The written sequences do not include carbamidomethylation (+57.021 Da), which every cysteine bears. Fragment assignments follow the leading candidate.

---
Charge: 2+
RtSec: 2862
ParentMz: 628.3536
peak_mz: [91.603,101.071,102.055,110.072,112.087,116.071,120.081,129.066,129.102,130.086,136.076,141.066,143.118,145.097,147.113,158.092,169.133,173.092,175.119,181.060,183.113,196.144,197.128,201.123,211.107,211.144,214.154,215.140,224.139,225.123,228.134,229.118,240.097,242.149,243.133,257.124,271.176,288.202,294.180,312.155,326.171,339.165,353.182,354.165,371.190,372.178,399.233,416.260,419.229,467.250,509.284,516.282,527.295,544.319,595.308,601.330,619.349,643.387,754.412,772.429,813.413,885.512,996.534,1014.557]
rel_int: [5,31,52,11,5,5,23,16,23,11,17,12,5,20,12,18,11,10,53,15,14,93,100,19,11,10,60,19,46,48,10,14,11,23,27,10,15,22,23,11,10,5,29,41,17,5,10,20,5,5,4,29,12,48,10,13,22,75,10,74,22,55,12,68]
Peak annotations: {"y1": 175.119, "y2": 288.202, "y3": 416.260, "y4": 544.319, "y5": 643.387, "y6": 772.429, "y7": 885.512, "y8": 1014.557, "b2": 242.149, "b3": 371.190, "y1-17": 158.092, "y2-17": 271.176, "y3-17": 399.233, "y4-17": 527.295, "y6-18": 754.412, "b2-18": 224.139, "b2-17": 225.123, "b3-18": 353.182, "b3-17": 354.165, "b4-17": 467.250, "b5-18": 595.308, "a1": 101.071, "a2": 214.154, "parent-18(2+)": 619.349, "int. EV-28": 201.123, "int. EV-18": 211.107, "int. LE-28": 215.140, "int. VQ": 228.134, "int. EV": 229.118, "int. LE": 243.133, "int. QQ": 257.124, "int. ELE": 372.178, "E immonium": 102.055, "R-17 immonium": 112.087}
Possible sequences:
1. QLELEVQQLR (very high)
Modifications: none
Intensity explained: 64%
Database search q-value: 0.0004
Protein match: Envoplakin (EVPL, Q92817)
Protein positions: 1404-1413
Protein's organism: Homo sapiens
Measured neutral mass: 1254.693 Da
Order not shown by the fragments: Q1-L2

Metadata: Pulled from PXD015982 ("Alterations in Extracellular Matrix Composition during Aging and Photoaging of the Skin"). Sample: Homo sapiens. Sample conditions: material: skin, inner arm (sun-protected). Enzymatic digestion was performed using trypsin. The mass spectrometer was LTQ Orbitrap Velos.